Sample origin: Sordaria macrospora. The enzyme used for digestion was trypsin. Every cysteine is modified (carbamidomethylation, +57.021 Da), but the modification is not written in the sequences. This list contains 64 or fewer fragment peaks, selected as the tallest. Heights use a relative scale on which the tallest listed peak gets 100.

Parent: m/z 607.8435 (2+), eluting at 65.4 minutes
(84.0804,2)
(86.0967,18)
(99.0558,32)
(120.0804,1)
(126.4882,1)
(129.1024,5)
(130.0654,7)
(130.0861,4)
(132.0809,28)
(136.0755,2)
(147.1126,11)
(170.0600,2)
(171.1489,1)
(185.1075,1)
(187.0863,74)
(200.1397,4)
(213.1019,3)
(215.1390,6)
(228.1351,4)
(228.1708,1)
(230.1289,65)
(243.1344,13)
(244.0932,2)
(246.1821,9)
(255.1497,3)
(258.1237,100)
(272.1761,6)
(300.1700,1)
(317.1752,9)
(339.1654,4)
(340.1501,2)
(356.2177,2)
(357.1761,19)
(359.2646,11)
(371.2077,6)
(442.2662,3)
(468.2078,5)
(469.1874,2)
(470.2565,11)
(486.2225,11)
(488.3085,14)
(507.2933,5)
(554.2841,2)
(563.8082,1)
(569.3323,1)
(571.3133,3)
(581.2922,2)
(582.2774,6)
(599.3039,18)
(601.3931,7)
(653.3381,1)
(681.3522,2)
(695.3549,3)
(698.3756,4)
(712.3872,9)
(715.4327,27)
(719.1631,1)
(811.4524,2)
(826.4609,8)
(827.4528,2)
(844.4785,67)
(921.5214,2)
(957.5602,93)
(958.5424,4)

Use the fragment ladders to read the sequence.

The neutral mass of the precursor (m/z 607.8435, 2+) is 1213.672 Da.

y series, read from the C-terminus, starting from water plus a proton (19.018):
y1 147.1126: +128.0948 = K
y2 246.1821: +99.0695 = V
y3 359.2646: +113.0825 = L/I
y4 488.3085: +129.0439 = E
y5 601.3931: +113.0846 = L/I
y6 715.4327: +114.0396 = N
y7 844.4785: +129.0458 = E
y8 957.5602: +113.0817 = L/I
From the final y ion to the whole peptide (MH+): 257.12 = possibly A + W, or E + K, or E + Q

b series, N-terminal residue first, counted from a proton (1.007):
b2 258.1237: +257.1164 = possibly A + W, or E + Q
b3 371.2077: +113.0840 = L/I

Reading, N- to C-terminus: [257.1164]LENLELVK (unresolved stretches are given as masses). Mass does not tell L from I, so L stands for either.

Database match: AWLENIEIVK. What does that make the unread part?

257.1164 Da is AW, whose residues add up to 257.116.
The peptide's calculated mass is 1213.671 Da.

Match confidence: 0.99
Interpreted peaks: b2 at 258.1237 | y8 at 957.5602 | y7 at 844.4785 | a2 at 230.1289 | y6 at 715.4327 | int(LEN) at 357.1761 | Imm-L/I at 86.0967 | y4 at 488.3085 | int(LE) at 243.1344 | y3 at 359.2646 | y1 at 147.1126 | int(ENIE) at 486.2225 | y2 at 246.1821 | y7-H2O at 826.4609 | y5 at 601.3931 | b3 at 371.2077 | int(WL-CO) at 272.1761 | int(LE-CO) at 215.1390 | y1-H2O at 129.1024 | int(LEN-H2O) at 339.1654 | int(NI) at 228.1351 | y1-NH3 at 130.0861 | int(NI-CO) at 200.1397 | y7-NH3 at 827.4528 | int(EN) at 244.0932 | Imm-K-NH3 at 84.0804 | int(IEI) at 356.2177 | y9-NH3^2 at 563.8082 | y2-H2O at 228.1708 | int(WL) at 300.1700